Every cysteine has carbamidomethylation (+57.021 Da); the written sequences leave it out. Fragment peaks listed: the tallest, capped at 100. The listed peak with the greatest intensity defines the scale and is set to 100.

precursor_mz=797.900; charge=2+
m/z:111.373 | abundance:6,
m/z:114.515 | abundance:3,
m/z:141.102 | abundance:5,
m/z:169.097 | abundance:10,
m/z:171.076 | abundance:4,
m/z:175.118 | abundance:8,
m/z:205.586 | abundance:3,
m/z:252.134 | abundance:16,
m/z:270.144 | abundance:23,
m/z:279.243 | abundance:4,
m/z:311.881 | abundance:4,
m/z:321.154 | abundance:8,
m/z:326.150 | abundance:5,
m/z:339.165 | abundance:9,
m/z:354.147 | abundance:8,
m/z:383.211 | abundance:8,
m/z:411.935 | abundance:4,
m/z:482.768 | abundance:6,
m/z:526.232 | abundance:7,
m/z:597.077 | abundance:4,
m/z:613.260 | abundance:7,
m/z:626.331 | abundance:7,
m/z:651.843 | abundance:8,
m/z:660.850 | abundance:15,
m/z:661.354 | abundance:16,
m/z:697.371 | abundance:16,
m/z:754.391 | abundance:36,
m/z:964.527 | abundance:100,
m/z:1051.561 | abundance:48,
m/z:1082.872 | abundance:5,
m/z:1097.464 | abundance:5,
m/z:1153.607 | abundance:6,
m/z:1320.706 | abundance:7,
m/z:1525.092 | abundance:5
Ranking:
1. (+42.01)-MTPATSPIGASGVAHR [firm]
Chemical formula: C67H111N21O22S
Calculated mass: 1593.7933 Da
Explained intensity: 82%
Protein match: Ubiquitin conjugation factor E4 B (UBE4B, O95155)
Position in protein: 60-75
Species: Homo sapiens
Neutral mass: 1593.785 Da
Identified fragments: internal PA-CO = 141.102, internal PA = 169.097, y1 = 175.118, internal TPA-H2O = 252.134, internal TPA = 270.144, b3-H2O = 354.147, y3 = 383.211, y10^2+ = 482.768, b5-H2O = 526.232, b6-H2O = 613.260, y6 = 626.331, y14-H2O^2+ = 651.843, y14^2+ = 660.850, y14^2+ isotope = 661.354, y7 = 697.371, y8 = 754.391, y10 = 964.527, y11 = 1051.561, y14 = 1320.706

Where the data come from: Species of origin: Homo sapiens. Fragmentation method: HCD.